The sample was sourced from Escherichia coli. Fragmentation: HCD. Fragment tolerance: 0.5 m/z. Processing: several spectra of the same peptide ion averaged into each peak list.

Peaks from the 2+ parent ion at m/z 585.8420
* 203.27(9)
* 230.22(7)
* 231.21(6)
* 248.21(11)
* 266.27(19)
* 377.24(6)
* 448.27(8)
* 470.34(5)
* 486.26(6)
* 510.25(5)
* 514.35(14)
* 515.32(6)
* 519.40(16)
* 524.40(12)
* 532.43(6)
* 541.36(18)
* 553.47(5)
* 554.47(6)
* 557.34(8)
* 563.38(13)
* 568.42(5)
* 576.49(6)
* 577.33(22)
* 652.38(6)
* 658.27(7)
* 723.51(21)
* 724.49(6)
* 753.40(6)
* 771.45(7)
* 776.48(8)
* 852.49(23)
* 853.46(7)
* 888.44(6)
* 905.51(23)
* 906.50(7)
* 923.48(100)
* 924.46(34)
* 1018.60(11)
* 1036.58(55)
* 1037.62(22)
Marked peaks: b_2-H2O at 230.22, b_2 at 248.21, y_2 at 266.27, y_3-H2O at 377.24, b_4 at 448.27, b_5 at 519.40, y_4 at 524.40, y_5 at 652.38, y_6 at 723.51, y_6 13C at 724.49, b_7 at 776.48, y_7 at 852.49, y_7 13C at 853.46, b_8-NH3 at 888.44, b_8 at 905.51, y_8 at 923.48, y_8 13C at 924.46
Suggested sequence: KL[+6.0201]AEAQEEL[+6.0201]K (prob. 0.99)
PTMs: a heavy SILAC label on L2 and a heavy SILAC label on L9
Elemental formula: C38[13C]12H87N13O18
Calculated mass: 1169.6695 Da
Matched intensity: 55%
Source protein: Protein YqjC (yqjC, P42616)